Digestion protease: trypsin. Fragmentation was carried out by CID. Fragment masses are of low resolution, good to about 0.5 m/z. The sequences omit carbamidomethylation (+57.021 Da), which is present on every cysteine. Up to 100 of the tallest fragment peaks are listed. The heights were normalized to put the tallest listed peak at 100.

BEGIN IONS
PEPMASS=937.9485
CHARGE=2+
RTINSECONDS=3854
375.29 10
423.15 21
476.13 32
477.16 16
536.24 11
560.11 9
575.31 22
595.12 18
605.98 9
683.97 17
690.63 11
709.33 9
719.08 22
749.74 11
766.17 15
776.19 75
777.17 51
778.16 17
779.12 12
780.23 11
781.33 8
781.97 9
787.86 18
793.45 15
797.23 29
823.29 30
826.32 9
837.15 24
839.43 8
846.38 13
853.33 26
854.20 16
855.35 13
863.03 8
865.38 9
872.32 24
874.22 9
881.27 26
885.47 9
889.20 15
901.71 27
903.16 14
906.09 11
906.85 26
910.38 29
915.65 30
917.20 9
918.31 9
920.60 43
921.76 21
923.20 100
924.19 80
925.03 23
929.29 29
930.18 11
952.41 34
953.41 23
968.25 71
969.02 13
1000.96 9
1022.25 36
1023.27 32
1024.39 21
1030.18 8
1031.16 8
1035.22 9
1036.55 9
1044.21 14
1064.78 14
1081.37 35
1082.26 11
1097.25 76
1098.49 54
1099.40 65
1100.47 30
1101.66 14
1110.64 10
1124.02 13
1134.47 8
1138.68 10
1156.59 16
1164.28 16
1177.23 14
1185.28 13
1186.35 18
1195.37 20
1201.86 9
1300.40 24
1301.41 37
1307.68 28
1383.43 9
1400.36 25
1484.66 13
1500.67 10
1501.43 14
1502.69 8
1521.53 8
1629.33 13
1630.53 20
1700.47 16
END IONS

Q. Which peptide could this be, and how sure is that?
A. ALQYVDYVFGNETEAR - secure

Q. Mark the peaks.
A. y4 or b4 (476.13); b5 (575.31); y6 (719.08); y7 (776.19); y13++ (781.97); b7 (853.33); b7 M+1 (854.20); y8 (923.20); b8 (952.41); b8 M+1 (953.41); y9 (1022.25); b9-H2O (1081.37); b9-H2O M+1 (1082.26); b9 (1099.40); b9 M+1 (1100.47); b10 (1156.59); y11 (1300.40); b13 (1500.67)

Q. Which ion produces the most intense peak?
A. At m/z 923.20: y8, corresponding to the last 8 residues (FGNETEAR), charge 1+.

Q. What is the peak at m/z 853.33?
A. m/z 853.33 is identified as b7, representing the first 7 residues (ALQYVDY), charge 1+.

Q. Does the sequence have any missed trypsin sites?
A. None present.